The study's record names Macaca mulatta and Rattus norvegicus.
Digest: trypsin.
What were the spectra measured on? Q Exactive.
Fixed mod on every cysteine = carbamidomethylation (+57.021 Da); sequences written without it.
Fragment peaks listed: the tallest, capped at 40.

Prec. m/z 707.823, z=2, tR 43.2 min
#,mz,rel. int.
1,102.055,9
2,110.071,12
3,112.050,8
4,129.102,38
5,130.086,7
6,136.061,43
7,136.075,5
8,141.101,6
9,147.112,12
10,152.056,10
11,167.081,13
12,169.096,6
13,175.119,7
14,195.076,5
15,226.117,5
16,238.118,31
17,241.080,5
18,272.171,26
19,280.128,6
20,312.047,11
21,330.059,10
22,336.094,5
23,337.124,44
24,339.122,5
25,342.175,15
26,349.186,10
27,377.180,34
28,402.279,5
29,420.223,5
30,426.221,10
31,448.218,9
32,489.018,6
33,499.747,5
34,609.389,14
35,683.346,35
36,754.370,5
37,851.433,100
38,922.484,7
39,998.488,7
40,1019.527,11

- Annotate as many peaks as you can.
  102.055 [a1], 175.119 [y1], 272.171 [y2], 336.094 [int S[Phospho]PA], 342.175 [y6^2+], 426.221 [y8^2+], 683.346 [y6], 851.433 [y8], 1019.527 [y10]

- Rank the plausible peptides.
  EVS[Phospho]PAPAPQGEPR
Match probability: 99%

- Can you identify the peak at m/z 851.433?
  The peak at m/z 851.433 is assigned to y8, which represents the last 8 residues (PAPQGEPR), charge 1+.

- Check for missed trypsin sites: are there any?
  None.